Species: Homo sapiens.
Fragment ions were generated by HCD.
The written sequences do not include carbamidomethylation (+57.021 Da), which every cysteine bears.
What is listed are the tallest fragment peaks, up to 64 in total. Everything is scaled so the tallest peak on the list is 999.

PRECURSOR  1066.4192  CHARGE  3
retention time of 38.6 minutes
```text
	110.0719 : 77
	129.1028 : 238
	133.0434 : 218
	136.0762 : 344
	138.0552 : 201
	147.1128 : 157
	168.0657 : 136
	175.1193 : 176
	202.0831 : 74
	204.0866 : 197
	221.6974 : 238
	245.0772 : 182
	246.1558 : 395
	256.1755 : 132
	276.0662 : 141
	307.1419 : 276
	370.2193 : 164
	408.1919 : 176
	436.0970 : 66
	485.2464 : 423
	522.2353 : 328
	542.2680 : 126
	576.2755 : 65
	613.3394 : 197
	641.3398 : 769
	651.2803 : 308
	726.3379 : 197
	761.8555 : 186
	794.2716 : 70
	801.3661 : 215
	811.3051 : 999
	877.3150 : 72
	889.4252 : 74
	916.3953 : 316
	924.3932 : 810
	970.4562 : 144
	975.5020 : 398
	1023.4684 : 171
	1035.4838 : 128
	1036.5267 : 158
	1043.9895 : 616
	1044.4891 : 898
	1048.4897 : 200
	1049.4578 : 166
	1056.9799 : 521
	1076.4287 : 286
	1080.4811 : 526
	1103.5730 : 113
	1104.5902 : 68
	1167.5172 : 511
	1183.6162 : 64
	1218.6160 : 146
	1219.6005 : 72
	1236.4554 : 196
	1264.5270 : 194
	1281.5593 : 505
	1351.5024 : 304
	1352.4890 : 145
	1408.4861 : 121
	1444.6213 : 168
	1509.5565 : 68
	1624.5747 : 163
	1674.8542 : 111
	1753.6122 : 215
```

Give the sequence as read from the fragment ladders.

Precursor m/z 1066.4192 at 3+ works out to 3196.236 Da neutral mass.

y ions read from the C-terminal end; the starting point is water plus a proton (19.018):
y1 147.1128: +128.0950 = K
y2 307.1419: +160.0291 = C(+57.02)
y3 408.1919: +101.0500 = T
y4 522.2353: +114.0434 = N
y5 651.2803: +129.0450 = E
y6 811.3051: +160.0248 = C(+57.02)
y7 924.3932: +113.0881 = L/I
y8 1023.4684: +99.0752 = V
y9 1080.4811: +57.0127 = G
y10 1167.5172: +87.0361 = S
y11 1281.5593: +114.0421 = N
y12 1444.6213: +163.0620 = Y
Step from the last y ion to MH+: 1752.62 = a stretch of undetermined residues

For the b series, read from the N-terminus and start from a proton (1.007):
b2 256.1755: +255.1682 = perhaps R + V (order unknown)
b3 370.2193: +114.0438 = N
b4 485.2464: +115.0271 = D
b5 542.2680: +57.0216 = G
b6 641.3398: +99.0718 = V
b7 801.3661: +160.0263 = C(+57.02)
b8 916.3953: +115.0292 = D
b9 1076.4287: +160.0334 = C(+57.02)
b10 1236.4554: +160.0267 = C(+57.02)
b12 1408.4861: +172.0307 = perhaps D + G (order unknown)
b14 1624.5747: +216.0886 = perhaps D + T, or E + S (order unknown)
b15 1753.6122: +129.0375 = E

From these steps alone: <gap 255.1682>NDGVCDCC<gap 172.0307><gap 216.0886>EYNSGVLCENTCK. Any L could be I.

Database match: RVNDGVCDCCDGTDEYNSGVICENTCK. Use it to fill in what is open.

RV accounts for the 255.1682 gap (calc. 255.170).
DG accounts for the 172.0307 gap (calc. 172.048).
TD accounts for the 216.0886 gap (calc. 216.075).
Calculated mass 3196.226 Da; observed 3196.236 Da.

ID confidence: 0.99
Explained peaks:
mz,ion
129.10,y1-H2O
133.04,imm. C(cam)
136.08,imm. Y
147.11,y1
202.08,int(NS)
245.08,int(DE)
256.18,b2
276.07,int(CD)
307.14,y2
370.22,b3
408.19,y3
436.10,int(CDC)
485.25,b4
522.24,y4
542.27,b5
613.34,a6
641.34,b6
651.28,y5
794.27,y6-NH3
801.37,b7
811.31,y6
877.32,b15²⁺
916.40,b8
924.39,y7
1023.47,y8
1076.43,b9
1080.48,y9
1167.52,y10
1236.46,b10
1264.53,y11-NH3
1281.56,y11
1351.50,b11
1408.49,b12
1444.62,y12
1509.56,b13
1624.57,b14
1753.61,b15